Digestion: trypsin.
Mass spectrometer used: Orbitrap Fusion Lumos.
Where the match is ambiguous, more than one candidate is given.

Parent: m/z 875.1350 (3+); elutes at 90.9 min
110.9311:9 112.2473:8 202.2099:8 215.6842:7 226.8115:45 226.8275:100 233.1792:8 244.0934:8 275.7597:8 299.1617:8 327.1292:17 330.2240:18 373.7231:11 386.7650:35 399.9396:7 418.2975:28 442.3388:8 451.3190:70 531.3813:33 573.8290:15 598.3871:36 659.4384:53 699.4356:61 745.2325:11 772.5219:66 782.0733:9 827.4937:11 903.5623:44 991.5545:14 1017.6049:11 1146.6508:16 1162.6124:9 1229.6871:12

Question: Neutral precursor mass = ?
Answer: 2622.383 Da, found by subtracting 1.00728 from the m/z and multiplying the difference by 3.

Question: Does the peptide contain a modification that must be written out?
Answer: Yes, record a TMTpro tag on the N-terminus and a TMTpro tag on K17.

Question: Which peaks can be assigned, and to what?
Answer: {"451.3190": "y1", "598.3871": "y2", "699.4356": "y3", "827.4937": "y4", "1162.6124": "y7", "418.2975": "b1", "531.3813": "b2", "659.4384": "b3", "772.5219": "b4", "903.5623": "b5", "1017.6049": "b6", "1146.6508": "b7", "1229.6871": "b8-H2O", "244.0934": "int NE"}

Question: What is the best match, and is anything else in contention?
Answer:
1. [+304.2071]-LIQLMNETVDGDYQTFK[+304.2071]	confident

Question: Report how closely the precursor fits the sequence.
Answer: Compared with the calculated m/z (875.1360), the error amounts to -1.1 ppm.

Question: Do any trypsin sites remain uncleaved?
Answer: Missed cleavages: none.

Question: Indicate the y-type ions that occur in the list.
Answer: y1, y2, y3, y4 and y7.

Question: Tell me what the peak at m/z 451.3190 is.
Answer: m/z 451.3190, ion y1, the last residue (K), charge 1+.